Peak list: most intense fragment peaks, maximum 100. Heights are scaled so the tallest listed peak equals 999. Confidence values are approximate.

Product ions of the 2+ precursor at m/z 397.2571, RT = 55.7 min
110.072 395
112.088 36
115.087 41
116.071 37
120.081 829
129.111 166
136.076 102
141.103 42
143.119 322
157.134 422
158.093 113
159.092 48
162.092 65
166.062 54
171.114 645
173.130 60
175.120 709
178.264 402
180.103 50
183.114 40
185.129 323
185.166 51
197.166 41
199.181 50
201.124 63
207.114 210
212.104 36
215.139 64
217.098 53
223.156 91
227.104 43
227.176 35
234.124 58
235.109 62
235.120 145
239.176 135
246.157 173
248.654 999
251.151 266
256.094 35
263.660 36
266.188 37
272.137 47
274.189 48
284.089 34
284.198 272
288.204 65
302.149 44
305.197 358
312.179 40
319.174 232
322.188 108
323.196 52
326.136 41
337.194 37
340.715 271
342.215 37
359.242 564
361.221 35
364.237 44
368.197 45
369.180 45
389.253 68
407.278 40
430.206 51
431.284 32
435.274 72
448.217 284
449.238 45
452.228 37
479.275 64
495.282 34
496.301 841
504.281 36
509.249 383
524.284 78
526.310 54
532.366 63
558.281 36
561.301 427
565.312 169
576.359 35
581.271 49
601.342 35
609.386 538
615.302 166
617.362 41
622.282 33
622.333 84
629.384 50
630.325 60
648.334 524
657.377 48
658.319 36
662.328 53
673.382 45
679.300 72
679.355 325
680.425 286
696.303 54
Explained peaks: y1+ +R = 175.120 | y2+ +A = 246.157 | y3+ +L = 359.242 | y4+ +H = 496.301 | y4++ = 248.654 | y5+ +L = 609.386 | y5++ = 305.197 | y6+ +A = 680.425 | y6++ = 340.715 | b2+ +LA = 185.129 | b4+ +LH = 435.274 | y1-NH3+ = 158.093 | y3-NH3+ = 342.215 | y4-NH3+ = 479.275 | a2+ = 157.134 | a4+ = 407.278 | internal LH-CO = 223.156 | internal LH = 251.151 | internal ALH = 322.188 | internal LHL = 364.237 | H immonium = 110.072 | R-NH3 immonium = 112.088
Proposed sequence: LALHLAR (65%); alternatively IALHLAR (35%)
I/L variants: identical fragment masses.

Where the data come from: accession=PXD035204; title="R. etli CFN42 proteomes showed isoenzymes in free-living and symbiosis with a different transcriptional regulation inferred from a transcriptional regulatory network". The sample comes from Rhizobium etli CFN 42. Sample details: strain: CFN42; material: bacteroids from root nodules; setting: symbiosis with Phaseolus vulgaris; time: 18 days post-inoculation. For digestion, trypsin was used. Peptides were fragmented with HCD and the spectra were recorded on LTQ.